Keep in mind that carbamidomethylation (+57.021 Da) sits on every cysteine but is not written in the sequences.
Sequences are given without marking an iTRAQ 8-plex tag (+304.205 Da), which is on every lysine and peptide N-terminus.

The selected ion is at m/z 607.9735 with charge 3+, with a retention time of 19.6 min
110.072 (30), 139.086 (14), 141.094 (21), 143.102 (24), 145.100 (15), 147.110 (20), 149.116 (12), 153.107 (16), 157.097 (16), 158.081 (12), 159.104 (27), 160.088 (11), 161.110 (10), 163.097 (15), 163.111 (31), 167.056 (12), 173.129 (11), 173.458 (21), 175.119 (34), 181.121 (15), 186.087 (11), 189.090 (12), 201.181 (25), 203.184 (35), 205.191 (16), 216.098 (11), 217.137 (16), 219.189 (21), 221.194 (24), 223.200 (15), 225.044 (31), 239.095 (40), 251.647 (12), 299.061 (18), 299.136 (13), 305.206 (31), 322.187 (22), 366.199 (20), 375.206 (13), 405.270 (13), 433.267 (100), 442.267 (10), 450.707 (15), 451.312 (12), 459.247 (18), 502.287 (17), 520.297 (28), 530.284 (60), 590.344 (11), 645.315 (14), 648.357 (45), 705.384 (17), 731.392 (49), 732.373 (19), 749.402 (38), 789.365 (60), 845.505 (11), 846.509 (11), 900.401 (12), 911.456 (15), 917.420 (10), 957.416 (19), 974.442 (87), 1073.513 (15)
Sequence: QSQTVGQGSDAHFR
P(correct): 99%
Molecular formula: C69[13C]7H120N25[15N]O26; Calculated mass: 1820.9072 Da; Mass error: -4.7 ppm; Matched intensity: 52%; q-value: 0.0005; Order not fixed by the main ion series: G8-S9
Ions assigned: 110.072: imm. H | 157.097: int(VG) | 175.119: y1 | 186.087: int(GQ) | 216.098: int(SQ) | 322.187: y2 | 405.270: a1 | 433.267: b1 | 450.707: y8-NH3²⁺ | 459.247: y3 | 502.287: b2-H2O | 520.297: b2 | 530.284: y4 | 645.315: y5 | 648.357: b3 | 731.392: b4-H2O | 732.373: b4-NH3 | 749.402: b4 | 789.365: y7 | 900.401: y8-NH3 | 911.456: p²⁺ | 917.420: y8 | 957.416: y9-NH3 | 974.442: y9 | 1073.513: y10

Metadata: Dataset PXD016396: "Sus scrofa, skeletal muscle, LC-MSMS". The sample was sourced from Sus scrofa domesticus. Sample conditions: run type: fraction series; strain: Duroc x Landrace x Large White crossbred; material: longissimus dorsi skeletal muscle; multiplexed diets: control (1.31% lysine), lysine deficiency (0.83% lysine), lysine rescue, pooled reference; fraction: 10. Proteolysis was carried out with trypsin. Recorded with HCD fragmentation (instrument: Orbitrap Fusion).